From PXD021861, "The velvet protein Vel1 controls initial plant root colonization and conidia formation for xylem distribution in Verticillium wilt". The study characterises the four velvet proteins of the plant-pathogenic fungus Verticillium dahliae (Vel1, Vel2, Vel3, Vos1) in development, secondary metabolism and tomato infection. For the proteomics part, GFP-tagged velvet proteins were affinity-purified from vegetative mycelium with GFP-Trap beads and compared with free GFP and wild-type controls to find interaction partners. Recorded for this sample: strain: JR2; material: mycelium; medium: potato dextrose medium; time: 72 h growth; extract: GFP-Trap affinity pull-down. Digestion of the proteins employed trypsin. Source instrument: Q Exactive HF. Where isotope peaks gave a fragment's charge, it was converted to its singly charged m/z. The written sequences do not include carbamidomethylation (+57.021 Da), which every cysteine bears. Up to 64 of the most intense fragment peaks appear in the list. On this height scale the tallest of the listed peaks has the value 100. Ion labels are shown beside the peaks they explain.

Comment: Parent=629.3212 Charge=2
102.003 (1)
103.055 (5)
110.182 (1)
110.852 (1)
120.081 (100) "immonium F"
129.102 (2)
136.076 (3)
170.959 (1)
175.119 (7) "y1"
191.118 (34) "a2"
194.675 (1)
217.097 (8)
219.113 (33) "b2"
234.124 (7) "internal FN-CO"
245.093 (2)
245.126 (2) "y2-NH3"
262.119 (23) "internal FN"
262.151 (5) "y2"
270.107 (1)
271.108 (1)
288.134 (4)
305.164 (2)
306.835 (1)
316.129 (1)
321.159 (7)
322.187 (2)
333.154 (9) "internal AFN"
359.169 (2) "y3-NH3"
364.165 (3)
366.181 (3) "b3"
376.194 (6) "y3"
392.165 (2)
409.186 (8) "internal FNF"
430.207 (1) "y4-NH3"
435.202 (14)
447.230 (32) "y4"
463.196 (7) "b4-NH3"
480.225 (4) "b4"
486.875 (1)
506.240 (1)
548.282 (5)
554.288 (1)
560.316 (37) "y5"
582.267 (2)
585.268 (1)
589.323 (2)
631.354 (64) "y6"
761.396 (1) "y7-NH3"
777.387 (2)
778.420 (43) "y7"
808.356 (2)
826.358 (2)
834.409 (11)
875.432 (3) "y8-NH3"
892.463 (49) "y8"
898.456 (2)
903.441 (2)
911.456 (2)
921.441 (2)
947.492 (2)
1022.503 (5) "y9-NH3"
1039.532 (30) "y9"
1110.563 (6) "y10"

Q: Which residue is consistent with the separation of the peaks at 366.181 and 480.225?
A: Spacing 114.044 -> asparagine (N), residue mass 114.043.

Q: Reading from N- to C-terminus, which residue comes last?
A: R = arginine.

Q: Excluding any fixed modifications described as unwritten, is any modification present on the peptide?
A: None.

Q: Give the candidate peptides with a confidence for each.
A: FAFNFALANSR (very high, 99%)

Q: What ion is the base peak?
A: What appears at m/z 120.081 is immonium F, namely the immonium ion of phenylalanine.

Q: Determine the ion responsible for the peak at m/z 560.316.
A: mz=560.316; ion=y5; description=the last 5 residues (LANSR), charge 1+